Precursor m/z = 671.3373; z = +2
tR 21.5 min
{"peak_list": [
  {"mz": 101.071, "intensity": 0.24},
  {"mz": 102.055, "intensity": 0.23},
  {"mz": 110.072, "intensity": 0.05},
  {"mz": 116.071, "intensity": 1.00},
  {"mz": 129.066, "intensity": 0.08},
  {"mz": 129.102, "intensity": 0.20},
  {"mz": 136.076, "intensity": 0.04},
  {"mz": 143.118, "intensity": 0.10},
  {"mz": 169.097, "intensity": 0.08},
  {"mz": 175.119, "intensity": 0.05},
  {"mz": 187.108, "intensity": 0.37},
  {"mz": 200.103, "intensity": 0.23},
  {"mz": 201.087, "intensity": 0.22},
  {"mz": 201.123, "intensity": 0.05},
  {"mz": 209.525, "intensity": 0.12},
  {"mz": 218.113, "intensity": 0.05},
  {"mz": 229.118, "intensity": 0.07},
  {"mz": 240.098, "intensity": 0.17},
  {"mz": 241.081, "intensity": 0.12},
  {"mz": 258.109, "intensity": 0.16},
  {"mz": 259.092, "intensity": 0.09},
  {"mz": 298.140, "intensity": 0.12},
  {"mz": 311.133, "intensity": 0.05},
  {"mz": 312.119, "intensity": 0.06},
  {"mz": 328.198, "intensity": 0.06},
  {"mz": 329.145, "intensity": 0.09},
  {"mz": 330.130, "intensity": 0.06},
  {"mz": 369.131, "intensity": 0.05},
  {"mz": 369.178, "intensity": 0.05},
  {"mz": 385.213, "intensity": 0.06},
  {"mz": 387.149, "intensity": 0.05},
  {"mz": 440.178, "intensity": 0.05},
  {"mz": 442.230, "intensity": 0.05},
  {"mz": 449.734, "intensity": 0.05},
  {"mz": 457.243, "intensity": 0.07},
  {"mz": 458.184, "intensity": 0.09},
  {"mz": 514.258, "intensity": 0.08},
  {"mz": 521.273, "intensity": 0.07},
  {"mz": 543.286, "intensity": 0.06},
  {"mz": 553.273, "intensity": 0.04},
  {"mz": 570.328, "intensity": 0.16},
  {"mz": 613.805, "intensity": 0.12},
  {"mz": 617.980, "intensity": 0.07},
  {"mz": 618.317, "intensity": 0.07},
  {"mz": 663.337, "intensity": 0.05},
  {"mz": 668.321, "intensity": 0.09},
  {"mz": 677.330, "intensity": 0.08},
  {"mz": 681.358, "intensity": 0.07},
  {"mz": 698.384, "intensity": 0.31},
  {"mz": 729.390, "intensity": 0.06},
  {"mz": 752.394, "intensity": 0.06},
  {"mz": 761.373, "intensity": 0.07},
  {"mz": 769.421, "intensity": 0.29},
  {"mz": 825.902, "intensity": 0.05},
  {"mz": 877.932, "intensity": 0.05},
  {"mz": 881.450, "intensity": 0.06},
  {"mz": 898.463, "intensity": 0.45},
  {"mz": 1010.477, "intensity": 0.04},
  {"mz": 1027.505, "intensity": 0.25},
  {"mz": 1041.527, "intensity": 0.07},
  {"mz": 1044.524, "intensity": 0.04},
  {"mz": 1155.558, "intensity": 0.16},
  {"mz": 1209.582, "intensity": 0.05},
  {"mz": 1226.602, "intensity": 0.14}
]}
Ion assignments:
- 101.071: Q immonium
- 102.055: E immonium
- 116.071: y_1
- 169.097: y_2-H2O
- 187.108: y_2
- 200.103: internal AQ
- 201.087: internal AE
- 240.098: internal QE-H2O
- 241.081: internal EE-H2O
- 258.109: internal QE
- 259.092: internal EE
- 298.140: y_3-NH3
- 311.133: internal AQE-H2O
- 312.119: internal AEE-H2O
- 328.198: b_3
- 329.145: internal AQE
- 330.130: internal AEE
- 385.213: b_7 2+
- 387.149: internal EEQ
- 442.230: internal AQEL
- 449.734: b_8 2+
- 457.243: b_4
- 514.258: b_9 2+
- 570.328: b_5
- 613.805: b_11 2+
- 681.358: b_6-NH3
- 698.384: b_6
- 752.394: b_7-NH3
- 769.421: b_7
- 898.463: b_8
- 1010.477: b_9-NH3
- 1027.505: b_9
- 1155.558: b_10
- 1209.582: b_11-NH3
- 1226.602: b_11
Peptide: KAQELQAEEQAP [high]
Calculated mass: 1340.6572 Da
Precursor error: +2.1 ppm
Explained intensity: 74%
Bond coverage: 9 of 11
Species: Toxoplasma gondii
Measured neutral mass: 1340.660 Da

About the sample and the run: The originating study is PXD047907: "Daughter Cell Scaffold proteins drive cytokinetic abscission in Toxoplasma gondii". Sample from Toxoplasma gondii GT1. The sample was digested using trypsin. Tandem mass spectra were obtained on Q Exactive.